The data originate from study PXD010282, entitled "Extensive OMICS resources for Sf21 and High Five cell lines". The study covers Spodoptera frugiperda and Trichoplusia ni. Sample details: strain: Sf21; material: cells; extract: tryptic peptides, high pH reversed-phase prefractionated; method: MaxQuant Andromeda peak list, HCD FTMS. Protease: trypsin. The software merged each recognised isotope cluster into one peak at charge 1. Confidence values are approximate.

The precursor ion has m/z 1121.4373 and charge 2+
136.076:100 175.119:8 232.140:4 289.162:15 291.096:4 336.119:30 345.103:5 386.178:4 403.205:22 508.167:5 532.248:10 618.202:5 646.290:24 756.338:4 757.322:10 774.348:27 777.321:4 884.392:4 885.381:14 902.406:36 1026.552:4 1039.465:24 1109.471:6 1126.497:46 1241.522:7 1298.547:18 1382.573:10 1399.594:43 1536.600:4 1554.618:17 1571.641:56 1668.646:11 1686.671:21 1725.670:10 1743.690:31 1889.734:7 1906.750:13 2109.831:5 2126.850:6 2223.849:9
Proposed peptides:
1. DGYYGN[Deamidated]GDTGDSHQQNENGGR [high]
Modified residues: deamidation on N6
Elemental formula: C88H124N30O40
Monoisotopic mass: 2240.8591 Da
Share of listed intensity explained: 95%
Cleavages seen: 18 of 20
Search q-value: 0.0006
Precursor neutral mass: 2240.860 Da
Order not shown by the fragments: G2-Y3, G7-D8
Peak annotations:
ion	m/z
imm(Y)	136.076
y(1)	175.119
y(2)	232.140
y(3)	289.162
b(3)	336.119
int. GN[Deamidated]GD	345.103
y(4)-NH3	386.178
y(4)	403.205
y(5)	532.248
y(6)	646.290
y(7)-H2O	756.338
y(7)-NH3	757.322
y(7)	774.348
y(15)-H2O++	777.321
y(8)-H2O	884.392
y(8)-NH3	885.381
y(8)	902.406
y(9)	1039.465
y(10)-NH3	1109.471
y(10)	1126.497
y(11)	1241.522
y(12)	1298.547
y(13)-NH3	1382.573
y(13)	1399.594
y(15)-NH3	1554.618
y(15)	1571.641
y(16)-H2O	1668.646
y(16)	1686.671
y(17)-H2O	1725.670
y(17)	1743.690
y(18)-NH3	1889.734
y(18)	1906.750
y(20)	2126.850